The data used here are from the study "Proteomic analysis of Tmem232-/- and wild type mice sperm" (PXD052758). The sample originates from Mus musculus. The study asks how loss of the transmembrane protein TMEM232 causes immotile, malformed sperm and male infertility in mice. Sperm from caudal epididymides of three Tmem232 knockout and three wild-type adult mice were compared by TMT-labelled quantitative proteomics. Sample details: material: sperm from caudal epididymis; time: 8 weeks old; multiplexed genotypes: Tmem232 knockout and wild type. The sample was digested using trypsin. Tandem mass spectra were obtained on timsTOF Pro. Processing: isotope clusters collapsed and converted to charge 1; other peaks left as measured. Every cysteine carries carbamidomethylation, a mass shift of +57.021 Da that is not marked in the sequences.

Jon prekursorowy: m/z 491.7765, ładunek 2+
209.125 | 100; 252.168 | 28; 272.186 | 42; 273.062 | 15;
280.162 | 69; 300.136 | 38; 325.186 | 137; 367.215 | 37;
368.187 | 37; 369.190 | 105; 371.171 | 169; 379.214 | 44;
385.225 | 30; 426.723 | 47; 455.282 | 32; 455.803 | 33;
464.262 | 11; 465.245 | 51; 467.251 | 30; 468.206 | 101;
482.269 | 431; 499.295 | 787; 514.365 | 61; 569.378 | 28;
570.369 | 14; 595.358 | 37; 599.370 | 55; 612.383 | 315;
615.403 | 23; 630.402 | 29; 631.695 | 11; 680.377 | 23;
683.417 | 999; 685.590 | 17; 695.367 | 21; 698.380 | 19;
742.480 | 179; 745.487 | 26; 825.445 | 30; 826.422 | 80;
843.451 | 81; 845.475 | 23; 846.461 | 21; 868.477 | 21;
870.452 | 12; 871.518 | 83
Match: (+26)-LCAIPNLR
Reliability: 90%
Share of listed intensity explained: 68%
Bonds covered: 5 of 7
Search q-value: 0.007
From protein: Albumin (Alb, P07724)
Position in protein: 98-105
Observed mass: 981.538 Da
Order taken from the database: P5-N6, L7-R8
Assigned peaks:
  683.417 y6
  499.295 y4
  482.269 y4-NH3
  612.383 y5
  371.171 b3
  325.186 IPN internal
  843.451 y7
  826.422 y7-NH3
  300.136 b2
  595.358 y5-NH3
  385.225 y3-NH3
  695.367 b6